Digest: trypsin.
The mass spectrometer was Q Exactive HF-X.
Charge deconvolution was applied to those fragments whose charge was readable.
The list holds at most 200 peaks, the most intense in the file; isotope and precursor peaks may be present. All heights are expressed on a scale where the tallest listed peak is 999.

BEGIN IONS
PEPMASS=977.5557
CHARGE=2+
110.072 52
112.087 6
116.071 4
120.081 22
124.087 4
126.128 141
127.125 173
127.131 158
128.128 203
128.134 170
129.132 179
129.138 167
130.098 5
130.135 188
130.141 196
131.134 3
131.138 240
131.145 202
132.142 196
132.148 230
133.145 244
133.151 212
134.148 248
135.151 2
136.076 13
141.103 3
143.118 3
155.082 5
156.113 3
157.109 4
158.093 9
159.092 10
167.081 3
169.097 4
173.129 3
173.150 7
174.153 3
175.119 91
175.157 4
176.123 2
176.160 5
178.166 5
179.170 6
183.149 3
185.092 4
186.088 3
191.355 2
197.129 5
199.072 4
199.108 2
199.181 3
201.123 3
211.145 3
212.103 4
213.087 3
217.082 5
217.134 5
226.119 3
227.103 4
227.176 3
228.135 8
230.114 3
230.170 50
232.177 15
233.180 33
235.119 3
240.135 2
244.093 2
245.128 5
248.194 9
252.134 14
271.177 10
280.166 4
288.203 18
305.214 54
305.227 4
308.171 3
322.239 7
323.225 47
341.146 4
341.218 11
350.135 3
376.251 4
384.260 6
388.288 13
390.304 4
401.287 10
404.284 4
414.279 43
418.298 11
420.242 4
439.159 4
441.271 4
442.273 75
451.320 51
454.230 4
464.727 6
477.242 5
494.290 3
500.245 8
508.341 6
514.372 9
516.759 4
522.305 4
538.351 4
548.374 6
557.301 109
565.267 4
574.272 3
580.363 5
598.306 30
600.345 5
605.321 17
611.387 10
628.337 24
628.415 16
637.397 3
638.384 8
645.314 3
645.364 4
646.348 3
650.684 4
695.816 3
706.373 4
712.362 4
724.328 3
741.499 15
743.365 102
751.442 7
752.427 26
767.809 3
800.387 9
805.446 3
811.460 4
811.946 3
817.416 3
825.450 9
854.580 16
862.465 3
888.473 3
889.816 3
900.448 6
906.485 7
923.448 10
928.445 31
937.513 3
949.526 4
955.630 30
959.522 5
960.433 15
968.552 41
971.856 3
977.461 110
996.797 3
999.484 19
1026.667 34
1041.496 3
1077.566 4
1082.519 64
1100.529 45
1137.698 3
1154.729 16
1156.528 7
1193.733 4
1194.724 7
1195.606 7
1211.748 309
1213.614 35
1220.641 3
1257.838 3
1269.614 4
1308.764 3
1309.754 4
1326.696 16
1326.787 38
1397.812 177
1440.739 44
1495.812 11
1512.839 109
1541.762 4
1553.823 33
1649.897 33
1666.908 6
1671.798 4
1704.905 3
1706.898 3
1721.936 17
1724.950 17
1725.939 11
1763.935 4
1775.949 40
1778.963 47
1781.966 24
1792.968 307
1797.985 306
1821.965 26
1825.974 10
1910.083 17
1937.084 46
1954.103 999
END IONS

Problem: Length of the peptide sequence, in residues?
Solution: It has 15 residues.

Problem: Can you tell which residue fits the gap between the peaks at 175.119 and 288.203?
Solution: Delta = 113.084; match: leucine or isoleucine (L/I) (residue mass 113.084).

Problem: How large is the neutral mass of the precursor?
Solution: Using (m/z − 1.00728) × 2, the mass is 1953.097 Da.

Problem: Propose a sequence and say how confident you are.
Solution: (+304.21)-HDADGQATLLNLLLR (high, 99%)

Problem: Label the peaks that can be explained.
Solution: imm. H = 110.07, imm. R-NH3 = 112.09, reporter ion = 126.13, reporter ion = 127.13, reporter ion = 127.13, reporter ion = 128.13, reporter ion = 128.13, reporter ion = 129.13, reporter ion = 129.14, reporter ion = 130.14, reporter ion = 130.14, reporter ion = 131.13, reporter ion = 131.14, reporter ion = 131.15, reporter ion = 132.14, reporter ion = 132.15, reporter ion = 133.15, reporter ion = 133.15, reporter ion = 134.15, reporter ion = 135.15, y_1-H2O = 157.11, y_1-NH3 = 158.09, y_1 = 175.12, y_1 iso1 = 176.12, int. GQ = 186.09, int. LL-CO = 199.18, int. LL = 227.18, int. LN = 228.14, int. ADG = 244.09, y_2-NH3 = 271.18, y_2 = 288.20, whole tag = 305.21, int. LLN = 341.22, y_3-NH3 = 384.26, y_3 = 401.29, a_1 = 414.28, b_1 = 442.27, b_7++ = 500.25, y_4 = 514.37, b_2 = 557.30, b_9-H2O++ = 598.31, a_3 = 600.35, y_5-NH3 = 611.39, b_3 = 628.34, y_5 = 628.42, b_11-NH3++ = 712.36, y_6 = 741.50, b_4 = 743.37, b_5 = 800.39, b_13-NH3++ = 825.45, y_7 = 854.58, a_6 = 900.45, b_6 = 928.45, y_8 = 955.63, p-H2O++ = 968.55, b_7 = 999.48, y_9 = 1026.67, b_8-H2O = 1082.52, b_8 = 1100.53, y_10-NH3 = 1137.70, y_10 = 1154.73, y_11-H2O = 1193.73, y_11-NH3 = 1194.72, b_9-H2O = 1195.61, y_11 = 1211.75, b_9 = 1213.61, y_12-H2O = 1308.76, y_12-NH3 = 1309.75, b_10 = 1326.70, y_13 = 1397.81, b_11 = 1440.74, y_14-NH3 = 1495.81, y_14 = 1512.84, b_12 = 1553.82, b_13 = 1666.91, p = 1954.10

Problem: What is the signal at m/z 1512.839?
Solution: The signal at m/z 1512.839 is annotated y_14: the last 14 residues (DADGQATLLNLLLR), charge 1+.

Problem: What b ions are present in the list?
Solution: b1, b2, b3, b4, b5, b6, b7, b8, b9, b10, b11, b12 and b13.

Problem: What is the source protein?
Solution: 26S proteasome non-ATPase regulatory subunit 3 (PSMD3, A0A9F5MX80), residues 229 to 243.